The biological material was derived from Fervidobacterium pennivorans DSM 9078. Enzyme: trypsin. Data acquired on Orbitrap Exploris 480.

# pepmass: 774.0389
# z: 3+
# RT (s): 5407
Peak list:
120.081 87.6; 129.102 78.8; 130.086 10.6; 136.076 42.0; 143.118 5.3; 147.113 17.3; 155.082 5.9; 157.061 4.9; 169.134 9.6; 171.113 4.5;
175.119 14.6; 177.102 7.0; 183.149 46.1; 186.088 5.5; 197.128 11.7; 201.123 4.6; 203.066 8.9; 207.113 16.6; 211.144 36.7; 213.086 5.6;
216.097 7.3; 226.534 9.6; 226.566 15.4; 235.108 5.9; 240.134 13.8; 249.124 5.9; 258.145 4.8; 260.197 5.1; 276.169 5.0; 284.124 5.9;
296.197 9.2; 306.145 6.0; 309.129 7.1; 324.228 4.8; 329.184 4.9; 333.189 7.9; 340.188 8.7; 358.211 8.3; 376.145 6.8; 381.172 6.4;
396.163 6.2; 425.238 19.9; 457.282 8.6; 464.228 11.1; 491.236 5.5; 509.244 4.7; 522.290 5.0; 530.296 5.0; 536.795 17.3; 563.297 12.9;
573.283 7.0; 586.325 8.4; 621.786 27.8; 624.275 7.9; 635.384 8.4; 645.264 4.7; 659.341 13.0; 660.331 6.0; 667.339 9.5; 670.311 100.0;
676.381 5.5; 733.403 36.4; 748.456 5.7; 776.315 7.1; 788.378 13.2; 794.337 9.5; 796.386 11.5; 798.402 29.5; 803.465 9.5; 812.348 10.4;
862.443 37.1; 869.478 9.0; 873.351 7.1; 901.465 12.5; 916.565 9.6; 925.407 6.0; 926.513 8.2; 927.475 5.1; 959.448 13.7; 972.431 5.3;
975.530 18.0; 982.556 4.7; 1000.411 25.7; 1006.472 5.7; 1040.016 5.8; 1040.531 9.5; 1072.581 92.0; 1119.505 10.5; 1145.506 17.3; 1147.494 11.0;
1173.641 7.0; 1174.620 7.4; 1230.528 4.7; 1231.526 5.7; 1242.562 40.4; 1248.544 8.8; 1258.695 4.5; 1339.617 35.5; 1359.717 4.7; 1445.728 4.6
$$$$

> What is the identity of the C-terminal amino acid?
R, that is, arginine.

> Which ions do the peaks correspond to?
175.12 = y1 +R | 276.17 = y2 +T | 333.19 = y3 +G | 464.23 = y4 +M | 563.30 = y5 +V | 676.38 = y6 +L | 733.40 = y7 +G | 862.44 = y8 +E | 975.53 = y9 +L | 1072.58 = y10 +P | 536.80 = y10^2 | 1173.64 = y11 +T | 798.40 = y15^2 | 309.13 = b3 +NGH | 396.16 = b4 +S | 509.24 = b5 +I | 624.28 = b6 +D | 812.35 = b8 +TS | 1000.41 = b10 +MG | 1147.49 = b11 +F | 1248.54 = b12 +T | 1359.72 = y13-18 | 491.24 = b5-18 | 794.34 = b8-18 | 1230.53 = b12-18 | 306.15 = internal-GFT | 340.19 = internal-PLE | 120.08 = imm(F) | 1231.53 = b12-18 iso1

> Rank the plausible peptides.
1) NGHSIDTSMGFTPLEGLVMGTR (confidence 99%)

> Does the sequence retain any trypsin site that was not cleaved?
The peptide contains none.

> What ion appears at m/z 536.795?
The peak at m/z 536.795 is y10^2: the last 10 residues (PLEGLVMGTR), charge 2+.

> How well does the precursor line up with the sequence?
Theory gives m/z 774.0402; the error is then -1.7 ppm.